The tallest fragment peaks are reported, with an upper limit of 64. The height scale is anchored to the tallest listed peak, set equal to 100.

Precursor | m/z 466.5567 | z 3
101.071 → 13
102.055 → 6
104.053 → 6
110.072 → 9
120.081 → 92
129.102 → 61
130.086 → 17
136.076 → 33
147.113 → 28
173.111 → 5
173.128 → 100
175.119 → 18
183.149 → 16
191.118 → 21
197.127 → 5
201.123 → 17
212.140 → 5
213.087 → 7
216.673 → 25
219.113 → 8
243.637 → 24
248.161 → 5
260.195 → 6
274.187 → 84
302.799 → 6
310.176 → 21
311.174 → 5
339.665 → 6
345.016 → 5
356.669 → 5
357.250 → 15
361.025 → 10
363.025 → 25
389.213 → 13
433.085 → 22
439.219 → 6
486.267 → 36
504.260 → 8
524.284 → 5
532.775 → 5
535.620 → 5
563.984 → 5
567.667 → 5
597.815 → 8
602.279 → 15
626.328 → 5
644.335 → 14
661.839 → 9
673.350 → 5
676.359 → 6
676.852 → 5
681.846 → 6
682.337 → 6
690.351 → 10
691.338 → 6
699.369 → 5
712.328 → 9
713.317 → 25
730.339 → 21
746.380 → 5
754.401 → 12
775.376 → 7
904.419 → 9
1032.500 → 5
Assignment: FAM[Oxidation]KEMGTPDVR
Estimated probability: 98%
Error: +0.3 ppm
Intensity explained: 34%
Bond coverage: 8 of 11
Taxon: Mus musculus
Stretches of unproven order: F1-A2, M3-K4, G7-T8
Explained peaks:
175.119,y1 +R
274.187,y2 +V
389.213,y3 +D
486.267,y4 +P
243.637,y4^2+
644.335,y6 +GT
775.376,y7 +M
904.419,y8 +E
219.113,b2 +FA
626.328,y6-H2O
191.118,a2
102.055,imm(E)
104.053,imm(M)
120.081,imm(F)

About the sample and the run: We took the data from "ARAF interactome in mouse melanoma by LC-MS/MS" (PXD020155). The sample under study is from Mus musculus. Conditions of this sample: strain: NRAS-mutated mouse melanoma cells; material: cultured melanoma cells; medium: HAM F-12 with 10% fetal bovine serum; extract: anti-ARAF immunoprecipitation, on-bead tryptic digest. The proteins had been digested by trypsin. Measured on Q Exactive HF-X (HCD).